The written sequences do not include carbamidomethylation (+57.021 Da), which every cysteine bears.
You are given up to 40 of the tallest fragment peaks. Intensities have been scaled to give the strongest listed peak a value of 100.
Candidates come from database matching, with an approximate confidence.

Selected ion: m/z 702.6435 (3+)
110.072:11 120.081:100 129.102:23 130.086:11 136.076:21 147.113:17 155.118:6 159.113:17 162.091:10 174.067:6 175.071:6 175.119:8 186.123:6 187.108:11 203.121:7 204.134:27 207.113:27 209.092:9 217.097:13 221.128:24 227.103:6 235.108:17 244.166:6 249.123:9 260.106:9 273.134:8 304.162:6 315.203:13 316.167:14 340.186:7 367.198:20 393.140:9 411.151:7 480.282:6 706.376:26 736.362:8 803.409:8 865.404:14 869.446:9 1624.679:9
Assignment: FSVMQECMSHYPELYGK - 90%
Fragment matches:
110.072: immonium H
120.081: immonium F
129.102: y(1)-H2O
130.086: y(1)-NH3
136.076: immonium Y
147.113: y(1)
186.123: y(2)-H2O
187.108: y(2)-NH3
204.134: y(2)
207.113: a(2)
209.092: internal PE-H2O
217.097: b(2)-H2O
227.103: internal PE
235.108: b(2)
260.106: internal MQ
316.167: b(3)-H2O
340.186: internal PEL
367.198: y(3)
480.282: y(4)
706.376: y(6)
869.446: y(7)
1624.679: y(13)-NH3

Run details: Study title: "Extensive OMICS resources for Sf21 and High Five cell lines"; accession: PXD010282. The study's record names Spodoptera frugiperda and Trichoplusia ni. Experimental condition: strain: Sf21; material: cells; extract: tryptic peptides, high pH reversed-phase prefractionated; method: MaxQuant Andromeda peak list, HCD FTMS. Proteolysis: trypsin. Multiply charged fragments may be listed at their singly charged m/z, since the data were charge-deconvoluted.